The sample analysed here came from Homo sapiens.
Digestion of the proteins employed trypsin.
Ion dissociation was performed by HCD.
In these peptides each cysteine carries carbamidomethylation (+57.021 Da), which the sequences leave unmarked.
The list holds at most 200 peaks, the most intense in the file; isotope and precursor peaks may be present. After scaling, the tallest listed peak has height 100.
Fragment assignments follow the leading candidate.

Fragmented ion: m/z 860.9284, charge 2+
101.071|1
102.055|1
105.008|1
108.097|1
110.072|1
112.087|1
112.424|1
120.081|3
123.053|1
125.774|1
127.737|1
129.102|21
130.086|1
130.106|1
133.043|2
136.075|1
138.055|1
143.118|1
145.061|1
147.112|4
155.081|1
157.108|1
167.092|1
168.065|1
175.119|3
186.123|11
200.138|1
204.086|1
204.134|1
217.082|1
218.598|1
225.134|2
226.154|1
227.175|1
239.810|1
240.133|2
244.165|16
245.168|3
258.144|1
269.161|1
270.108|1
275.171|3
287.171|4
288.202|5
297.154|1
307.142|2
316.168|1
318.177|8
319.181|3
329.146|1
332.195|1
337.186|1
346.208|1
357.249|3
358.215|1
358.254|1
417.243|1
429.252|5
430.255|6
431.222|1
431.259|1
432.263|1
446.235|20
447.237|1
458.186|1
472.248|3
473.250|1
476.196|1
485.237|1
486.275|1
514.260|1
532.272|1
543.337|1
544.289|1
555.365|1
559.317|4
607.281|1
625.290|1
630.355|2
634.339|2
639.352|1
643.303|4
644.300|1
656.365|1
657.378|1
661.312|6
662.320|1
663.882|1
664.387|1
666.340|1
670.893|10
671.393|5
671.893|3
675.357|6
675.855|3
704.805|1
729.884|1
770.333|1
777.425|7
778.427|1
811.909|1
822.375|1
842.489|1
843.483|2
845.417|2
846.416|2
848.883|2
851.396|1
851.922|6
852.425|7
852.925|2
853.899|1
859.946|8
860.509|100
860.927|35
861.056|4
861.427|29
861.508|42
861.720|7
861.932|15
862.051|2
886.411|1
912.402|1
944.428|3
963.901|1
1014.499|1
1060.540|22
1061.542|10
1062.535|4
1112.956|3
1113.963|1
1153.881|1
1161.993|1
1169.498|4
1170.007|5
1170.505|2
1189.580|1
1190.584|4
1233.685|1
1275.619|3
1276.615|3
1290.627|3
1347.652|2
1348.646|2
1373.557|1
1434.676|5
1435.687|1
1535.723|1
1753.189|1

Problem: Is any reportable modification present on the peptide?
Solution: No.

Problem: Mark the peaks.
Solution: 102.055 Imm-E, 112.087 Imm-R-NH3, 120.081 Imm-F, 145.061 internal SG, 157.108 y1-H2O, 175.119 y1, 186.123 b2, 269.161 b3-H2O, 287.171 b3, 332.195 internal FAL, 431.222 b5, 446.235 y4, 447.237 y4 iso1, 514.260 b6-H2O, 532.272 b6, 559.317 y5, 630.355 y6, 643.303 b7-H2O, 661.312 b7, 662.320 b7 iso1, 777.425 y7, 778.427 y7 iso1, 851.922 parent-H2O++, 852.425 parent-H2O++ iso1, 852.925 parent-H2O++ iso2, 860.927 parent++, 861.427 parent++ iso1, 861.932 parent++ iso2, 944.428 b10, 1060.540 y10, 1061.542 y10 iso1, 1189.580 y11, 1275.619 b13, 1276.615 b13 iso1, 1290.627 y12, 1347.652 y13, 1348.646 y13 iso1, 1434.676 y14, 1435.687 y14 iso1, 1535.723 y15

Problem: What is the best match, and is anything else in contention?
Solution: GKTSGTEPADFALPSSR, probability 0.99

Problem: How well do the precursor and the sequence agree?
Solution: Calculation gives m/z 860.9287, hence an error of -0.3 ppm.

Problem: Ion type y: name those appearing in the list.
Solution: y1, y4, y5, y6, y7, y10, y11, y12, y13, y14 and y15.

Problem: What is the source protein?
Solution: TP53-binding protein 1 (TP53BP1, Q12888), residues 1339 to 1355.

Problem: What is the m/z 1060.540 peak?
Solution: Identity of m/z 1060.540: y10 - the last 10 residues (PADFALPSSR), charge 1+.